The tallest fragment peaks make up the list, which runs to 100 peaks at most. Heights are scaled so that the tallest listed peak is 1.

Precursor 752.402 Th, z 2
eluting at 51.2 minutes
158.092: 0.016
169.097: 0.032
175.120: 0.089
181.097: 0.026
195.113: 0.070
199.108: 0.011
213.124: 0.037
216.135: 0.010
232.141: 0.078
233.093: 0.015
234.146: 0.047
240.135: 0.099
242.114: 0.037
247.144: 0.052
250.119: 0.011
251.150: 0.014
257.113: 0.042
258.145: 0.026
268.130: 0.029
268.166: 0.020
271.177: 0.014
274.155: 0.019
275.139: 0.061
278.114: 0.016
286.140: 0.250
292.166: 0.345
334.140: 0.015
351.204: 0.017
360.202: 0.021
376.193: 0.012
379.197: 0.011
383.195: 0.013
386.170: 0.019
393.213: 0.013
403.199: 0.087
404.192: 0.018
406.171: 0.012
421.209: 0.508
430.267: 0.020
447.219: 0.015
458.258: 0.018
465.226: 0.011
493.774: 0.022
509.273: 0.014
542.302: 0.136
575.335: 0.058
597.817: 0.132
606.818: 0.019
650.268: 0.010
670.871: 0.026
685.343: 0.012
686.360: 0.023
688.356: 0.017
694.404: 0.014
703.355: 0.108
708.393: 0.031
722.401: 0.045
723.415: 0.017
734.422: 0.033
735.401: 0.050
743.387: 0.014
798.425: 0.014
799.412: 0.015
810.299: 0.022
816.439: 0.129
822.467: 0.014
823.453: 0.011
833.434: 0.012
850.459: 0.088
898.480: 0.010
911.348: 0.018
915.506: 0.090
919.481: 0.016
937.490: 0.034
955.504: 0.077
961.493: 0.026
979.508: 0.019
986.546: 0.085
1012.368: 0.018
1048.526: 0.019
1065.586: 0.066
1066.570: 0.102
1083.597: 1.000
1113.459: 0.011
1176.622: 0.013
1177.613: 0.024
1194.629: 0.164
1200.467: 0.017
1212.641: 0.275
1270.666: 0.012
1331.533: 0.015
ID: YKEPAVIH(cam)FQSK (confidence 0.90)
PTMs: carbamidomethylation on H8 | Elemental formula: C70H106N18O19 | Share of listed intensity explained: 70% | Backbone bonds with an ion: 9 of 11 | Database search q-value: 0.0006 | Neutral mass: 1502.789 Da
Explained peaks: int. PA at 169.097 | y2-H2O at 216.135 | y2 at 234.146 | int. KE-H2O at 240.135 | int. KE at 258.145 | int. PAV at 268.166 | b2-H2O at 274.155 | b2-NH3 at 275.139 | b2 at 292.166 | a3 at 393.213 | b3-H2O at 403.199 | b3 at 421.209 | y7++ at 458.258 | y8++ at 493.774 | y4 at 509.273 | y9++ at 542.302 | int. PAVIH(cam) at 575.335 | y10-H2O++ at 597.817 | y10++ at 606.818 | y11++ at 670.871 | y5-H2O at 685.343 | y5 at 703.355 | int. PAVIH(cam)F at 722.401 | y6-H2O at 798.425 | y6-NH3 at 799.412 | y6 at 816.439 | y7-NH3 at 898.480 | y7 at 915.506 | y8 at 986.546 | y9-H2O at 1065.586 | y9-NH3 at 1066.570 | y9 at 1083.597 | y10-H2O at 1194.629 | y10 at 1212.641 | b10 at 1270.666

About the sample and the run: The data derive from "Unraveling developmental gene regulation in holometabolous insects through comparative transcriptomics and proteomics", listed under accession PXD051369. The biological source of the sample is Bombyx mori. The sample: material: whole animal; time: egg, freshly laid (white); stage: egg. Peptides were generated by digestion with trypsin. Note that the data were acquired on Orbitrap Exploris 480 with HCD fragmentation.